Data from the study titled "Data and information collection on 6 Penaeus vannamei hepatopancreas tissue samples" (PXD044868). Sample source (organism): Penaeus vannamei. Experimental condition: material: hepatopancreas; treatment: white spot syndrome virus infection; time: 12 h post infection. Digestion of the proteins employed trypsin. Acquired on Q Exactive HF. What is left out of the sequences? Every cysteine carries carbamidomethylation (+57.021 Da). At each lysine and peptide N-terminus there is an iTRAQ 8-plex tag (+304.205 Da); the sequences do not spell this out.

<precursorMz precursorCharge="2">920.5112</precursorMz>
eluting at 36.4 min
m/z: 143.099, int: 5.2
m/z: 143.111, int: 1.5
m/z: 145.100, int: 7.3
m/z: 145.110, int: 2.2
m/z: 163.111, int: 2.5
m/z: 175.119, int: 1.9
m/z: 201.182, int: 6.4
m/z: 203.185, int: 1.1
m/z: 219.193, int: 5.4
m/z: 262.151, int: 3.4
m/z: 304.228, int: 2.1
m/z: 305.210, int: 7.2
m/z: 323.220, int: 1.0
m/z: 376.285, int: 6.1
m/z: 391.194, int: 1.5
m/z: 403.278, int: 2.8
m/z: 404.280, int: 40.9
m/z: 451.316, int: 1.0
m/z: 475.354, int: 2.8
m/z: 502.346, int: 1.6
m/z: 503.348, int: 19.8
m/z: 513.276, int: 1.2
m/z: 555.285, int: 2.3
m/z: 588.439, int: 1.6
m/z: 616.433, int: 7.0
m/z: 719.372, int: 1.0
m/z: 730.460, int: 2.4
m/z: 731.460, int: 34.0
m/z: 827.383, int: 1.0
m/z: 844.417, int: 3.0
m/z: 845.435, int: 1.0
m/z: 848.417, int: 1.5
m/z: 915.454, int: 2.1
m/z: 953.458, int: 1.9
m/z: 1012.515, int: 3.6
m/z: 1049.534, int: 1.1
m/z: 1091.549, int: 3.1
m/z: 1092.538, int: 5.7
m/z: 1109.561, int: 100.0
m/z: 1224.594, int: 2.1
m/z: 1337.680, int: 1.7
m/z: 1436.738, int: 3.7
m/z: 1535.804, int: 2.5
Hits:
1. VVIDPPAPVQEESR (confident, 99%)
PTMs: only the fixed ones; Elemental formula: C74[13C]7H134N21[15N]O26; Precursor mass error: +1.8 ppm; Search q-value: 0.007; Protein: Putative connectin-like (C7M84_010116, A0A3R7SR67); Residues: 370-383; Taxon: Penaeus vannamei; Measured neutral mass: 1839.008 Da; Stretches of unproven order: P8-E11
Fragment matches:
* 175.12 = y1
* 262.15 = y2
* 305.21 = tag ion
* 376.29 = a1
* 391.19 = y3
* 404.28 = b1
* 475.35 = a2
* 503.35 = b2
* 555.29 = y10++
* 588.44 = a3
* 616.43 = b3
* 731.46 = b4
* 827.38 = y7-NH3
* 844.42 = y7
* 915.45 = y8
* 1012.52 = y9
* 1091.55 = y10-H2O
* 1092.54 = y10-NH3
* 1109.56 = y10
* 1224.59 = y11
* 1337.68 = y12
* 1436.74 = y13